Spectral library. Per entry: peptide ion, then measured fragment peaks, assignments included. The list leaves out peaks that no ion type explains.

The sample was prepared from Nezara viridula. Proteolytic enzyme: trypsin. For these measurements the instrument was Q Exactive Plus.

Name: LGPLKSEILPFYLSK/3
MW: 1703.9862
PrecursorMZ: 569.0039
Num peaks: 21
120.080 21 Imm-F
129.102 8 y1-H2O
130.086 5 y1-NH3
136.076 6 Imm-Y
147.112 8 y1
171.113 5 b2
217.134 6 int PF-CO
234.144 8 y2
245.128 21 int PF
377.709 41 y6++
408.191 26 int PFY
434.251 5 y7++
510.287 17 y4
657.357 17 y5
662.880 5 y11++
668.400 8 int PLKSEI
725.422 37 b7
754.412 100 y6
759.425 6 y13-NH3++
838.503 77 b8
867.501 6 y7
ID confidence: 0.99

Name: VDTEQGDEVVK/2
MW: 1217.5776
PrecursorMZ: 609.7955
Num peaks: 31
101.071 10 Imm-Q
102.055 6 Imm-E
129.102 36 y1-H2O
130.086 21 y1-NH3
147.113 53 y1
187.107 44 a2
203.102 32 int TE-CO
213.087 12 int TE-H2O
215.102 99 b2
217.082 10 int DT
231.097 42 int TE
246.180 33 y2
298.139 15 b3-H2O
316.149 26 b3
345.248 11 y3
378.699 6 y7-H2O++
401.167 13 int GDEV
427.180 15 b4-H2O
474.292 22 y4
493.741 12 y9-H2O++
551.255 16 y10-H2O++
600.790 27 prec-H2O++
646.340 100 y6
756.386 11 y7-H2O
757.372 58 y7-NH3
774.397 78 y7
885.428 13 y8-H2O
903.440 43 y8
1004.486 55 y9
1102.488 6 y10-NH3
1119.516 37 y10
ID confidence: 0.99

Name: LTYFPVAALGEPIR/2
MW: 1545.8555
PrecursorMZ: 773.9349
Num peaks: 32
120.081 3 Imm-F
136.076 37 Imm-Y
175.118 2 y1
187.144 5 a2
197.128 10 b2-H2O
215.139 7 b2
237.123 2 int TY-CO
245.129 1 int FP
265.118 3 int TY
268.165 4 int PVA
283.144 12 int YF-CO
311.138 3 int YF
339.202 4 int PVAA
344.197 2 int FPV
360.191 39 b3-H2O
378.202 9 b3
385.255 8 y3
412.185 2 int TYF
452.285 2 int PVAAL
497.275 8 y4-NH3
511.803 12 y10++
514.300 2 y4
525.273 2 b4
571.319 12 y5
585.338 6 y11++
684.403 8 y6
755.439 13 y7
826.476 18 y8
925.542 8 y9
1022.598 100 y10
1169.666 13 y11
1332.729 7 y12
ID confidence: 0.99

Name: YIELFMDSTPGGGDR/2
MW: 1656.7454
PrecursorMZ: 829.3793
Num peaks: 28
120.081 15 Imm-F
136.076 50 Imm-Y
175.119 18 y1
215.139 10 int IE-CO
243.134 16 int IE
249.159 100 a2
261.159 3 int LF
277.154 64 b2
356.217 8 int IEL
372.189 6 int ELF-H2O
390.203 11 int ELF
394.141 5 int FMD
406.197 76 b3
491.286 7 a4
519.281 19 b4
541.235 6 y6-NH3
558.262 76 y6
638.353 3 a5
659.309 17 y7
666.347 6 b5
746.340 52 y8
861.368 59 y9
992.409 84 y10
1121.469 3 y11-H2O
1139.477 94 y11
1252.562 40 y12
1363.604 8 y13-H2O
1381.607 38 y13
ID confidence: 0.99